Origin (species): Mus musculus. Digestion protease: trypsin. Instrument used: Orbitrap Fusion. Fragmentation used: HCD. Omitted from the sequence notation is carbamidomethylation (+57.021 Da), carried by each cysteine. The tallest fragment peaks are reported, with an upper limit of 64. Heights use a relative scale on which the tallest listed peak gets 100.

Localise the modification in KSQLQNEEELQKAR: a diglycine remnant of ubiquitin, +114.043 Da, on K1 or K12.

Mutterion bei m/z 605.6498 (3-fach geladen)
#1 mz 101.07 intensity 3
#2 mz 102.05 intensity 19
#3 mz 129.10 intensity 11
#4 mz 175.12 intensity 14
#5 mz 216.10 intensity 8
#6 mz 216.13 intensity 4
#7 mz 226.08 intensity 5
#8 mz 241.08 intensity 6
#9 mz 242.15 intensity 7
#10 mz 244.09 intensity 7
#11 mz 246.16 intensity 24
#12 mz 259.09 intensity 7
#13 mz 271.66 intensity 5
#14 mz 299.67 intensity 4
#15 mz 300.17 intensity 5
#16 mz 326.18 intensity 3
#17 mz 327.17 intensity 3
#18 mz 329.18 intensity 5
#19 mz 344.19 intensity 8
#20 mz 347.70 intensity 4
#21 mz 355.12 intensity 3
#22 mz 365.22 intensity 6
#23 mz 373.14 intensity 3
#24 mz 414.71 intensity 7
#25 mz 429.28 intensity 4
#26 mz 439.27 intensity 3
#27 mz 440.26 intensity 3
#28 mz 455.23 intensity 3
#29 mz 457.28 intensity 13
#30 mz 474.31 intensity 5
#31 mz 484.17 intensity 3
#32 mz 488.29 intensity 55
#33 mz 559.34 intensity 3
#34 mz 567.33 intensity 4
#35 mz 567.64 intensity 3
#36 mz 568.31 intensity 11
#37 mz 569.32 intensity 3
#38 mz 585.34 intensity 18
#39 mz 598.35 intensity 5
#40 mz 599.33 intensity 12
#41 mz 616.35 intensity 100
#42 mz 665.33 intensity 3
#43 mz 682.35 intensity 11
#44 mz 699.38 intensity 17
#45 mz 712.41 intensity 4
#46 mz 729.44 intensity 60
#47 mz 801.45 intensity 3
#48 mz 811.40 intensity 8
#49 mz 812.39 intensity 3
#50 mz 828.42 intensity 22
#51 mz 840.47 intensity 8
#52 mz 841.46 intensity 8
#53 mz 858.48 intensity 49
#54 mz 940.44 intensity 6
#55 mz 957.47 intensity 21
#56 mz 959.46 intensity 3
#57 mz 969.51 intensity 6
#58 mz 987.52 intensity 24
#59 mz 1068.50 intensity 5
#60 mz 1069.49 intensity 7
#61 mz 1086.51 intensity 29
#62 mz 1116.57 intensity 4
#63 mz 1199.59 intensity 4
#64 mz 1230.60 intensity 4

K12, not K1, is consistent with y3+ at 488.29, y4+ at 616.35 and y5+ at 729.44. The site is K12, and the peptide is written KSQLQNEEELQK(gg)AR.

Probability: 99%
Marked peaks: imm(Q) = 101.07; imm(E) = 102.05; y1+ = 175.12; SQ internal = 216.10; b2+ = 216.13; NE-H2O internal = 226.08; EE-H2O internal = 241.08; QL internal = 242.15; NE internal = 244.09; y2+ = 246.16; EE internal = 259.09; y4-NH3++ = 300.17; b3-H2O+ = 326.18; b3-NH3+ = 327.17; SQL internal = 329.18; b3+ = 344.19; NEE-H2O internal = 355.12; y5++ = 365.22; NEE internal = 373.14; b7++ = 414.71; a4+ = 429.28; b4-H2O+ = 439.27; b4+ = 457.28; y3+ = 488.29; b5-H2O+ = 567.33; b5-NH3+ = 568.31; b5+ = 585.34; y4-NH3+ = 599.33; y4+ = 616.35; b6-NH3+ = 682.35; b6+ = 699.38; y5-NH3+ = 712.41; y5+ = 729.44; b7-NH3+ = 811.40; b7+ = 828.42; y6-H2O+ = 840.47; y6+ = 858.48; b8-NH3+ = 940.44; b8+ = 957.47; y7-H2O+ = 969.51; y7+ = 987.52; b9-H2O+ = 1068.50; b9-NH3+ = 1069.49; b9+ = 1086.51; y8+ = 1116.57; b10+ = 1199.59; y9+ = 1230.60